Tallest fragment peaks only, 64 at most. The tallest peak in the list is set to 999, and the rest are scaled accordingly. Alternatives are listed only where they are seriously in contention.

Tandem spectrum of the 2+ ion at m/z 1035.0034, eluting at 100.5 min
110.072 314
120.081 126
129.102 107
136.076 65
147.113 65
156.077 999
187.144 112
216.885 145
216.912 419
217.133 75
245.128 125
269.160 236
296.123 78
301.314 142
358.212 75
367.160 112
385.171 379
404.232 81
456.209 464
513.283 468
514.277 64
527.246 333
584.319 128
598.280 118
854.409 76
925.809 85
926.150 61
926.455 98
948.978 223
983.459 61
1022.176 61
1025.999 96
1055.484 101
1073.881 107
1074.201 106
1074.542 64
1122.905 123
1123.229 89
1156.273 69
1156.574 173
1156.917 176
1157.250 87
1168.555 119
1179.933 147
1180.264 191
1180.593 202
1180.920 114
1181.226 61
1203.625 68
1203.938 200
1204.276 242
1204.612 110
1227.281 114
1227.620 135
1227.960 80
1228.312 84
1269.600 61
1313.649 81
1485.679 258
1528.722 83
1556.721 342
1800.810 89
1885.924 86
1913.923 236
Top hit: GDSSIRYFEITSEAPFLH
How sure: 90%
Mods: none
Bonds covered: 8 of 17
Protein: Coronin-1A (Coro1a, O89053)
Protein positions: 288-305
Protein's organism: Mus musculus
Specificity: one end was not made by the enzyme
Explained peaks:
mz,ion
110.07,imm. H
120.08,imm. F
136.08,imm. Y
156.08,y1
269.16,y2
358.21,int(PFL)
385.17,int(SEAP)
513.28,y4
584.32,y5
948.98,y16++
1026.00,prec-H2O++
1055.48,b9
1168.56,b10
1269.60,b11
1485.68,b13
1528.72,a14
1556.72,b14
1885.92,a17
1913.92,b17

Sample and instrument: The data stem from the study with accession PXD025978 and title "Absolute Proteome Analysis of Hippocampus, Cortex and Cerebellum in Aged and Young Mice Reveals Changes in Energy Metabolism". This one is from Mus musculus. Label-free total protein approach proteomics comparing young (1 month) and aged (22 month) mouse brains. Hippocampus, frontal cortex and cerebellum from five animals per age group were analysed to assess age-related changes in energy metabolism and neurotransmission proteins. Recorded for this sample: strain: C57BL/10J; extract: SDS lysate, MED FASP LysC and trypsin digest. Digested with trypsin. Which instrument and fragmentation? Q Exactive HF and HCD.